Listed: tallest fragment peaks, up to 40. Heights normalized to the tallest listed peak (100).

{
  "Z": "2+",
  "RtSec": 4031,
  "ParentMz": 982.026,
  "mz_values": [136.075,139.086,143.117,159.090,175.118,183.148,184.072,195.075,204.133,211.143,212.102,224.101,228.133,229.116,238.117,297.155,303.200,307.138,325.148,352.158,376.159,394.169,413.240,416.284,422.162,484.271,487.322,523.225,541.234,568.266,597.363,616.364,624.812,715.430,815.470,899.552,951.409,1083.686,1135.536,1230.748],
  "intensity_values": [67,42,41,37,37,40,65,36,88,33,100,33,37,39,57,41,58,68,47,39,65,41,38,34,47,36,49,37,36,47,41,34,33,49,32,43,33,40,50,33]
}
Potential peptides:
1. [Carbamidomethyl]-GPGTSFEFALAIVEALVGK (60%)
Measured neutral mass: 1962.037 Da
Ion assignments: y2 204.13; y3 303.20; y4 416.28; y5 487.32; y6 616.36; y7 715.43; y9 899.55; y12 1230.75; b2 212.10; b9 951.41; b11 1135.54; b4-18 352.16; internal-AIVE 413.24

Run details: Sample conditions: genotype: wild type. Digestion: trypsin. How were the ions fragmented? By HCD.